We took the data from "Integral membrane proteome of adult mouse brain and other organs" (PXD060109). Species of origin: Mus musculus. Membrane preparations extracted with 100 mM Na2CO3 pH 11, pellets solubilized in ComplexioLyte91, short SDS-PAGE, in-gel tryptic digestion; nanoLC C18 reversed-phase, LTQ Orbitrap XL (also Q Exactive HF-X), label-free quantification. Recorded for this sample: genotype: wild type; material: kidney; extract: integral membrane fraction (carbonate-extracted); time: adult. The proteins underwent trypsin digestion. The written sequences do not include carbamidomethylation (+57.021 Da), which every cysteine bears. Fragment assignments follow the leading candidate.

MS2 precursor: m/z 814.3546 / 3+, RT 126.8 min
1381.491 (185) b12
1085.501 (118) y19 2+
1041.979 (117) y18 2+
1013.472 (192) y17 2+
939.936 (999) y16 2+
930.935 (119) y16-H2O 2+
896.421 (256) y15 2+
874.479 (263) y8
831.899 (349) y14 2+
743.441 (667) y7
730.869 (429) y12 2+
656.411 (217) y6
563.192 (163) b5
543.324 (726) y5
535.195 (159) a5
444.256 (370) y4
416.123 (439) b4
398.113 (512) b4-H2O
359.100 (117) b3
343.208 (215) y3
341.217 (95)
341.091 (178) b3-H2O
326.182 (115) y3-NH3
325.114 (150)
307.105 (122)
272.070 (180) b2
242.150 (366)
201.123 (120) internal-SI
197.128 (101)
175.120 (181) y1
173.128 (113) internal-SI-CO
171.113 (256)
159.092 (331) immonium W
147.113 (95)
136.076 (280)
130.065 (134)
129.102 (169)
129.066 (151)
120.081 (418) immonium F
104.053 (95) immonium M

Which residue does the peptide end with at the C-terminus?
It is arginine (R).

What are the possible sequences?
[-17.0265]-QCSGFSESDERDWMSIVTPAR (99%)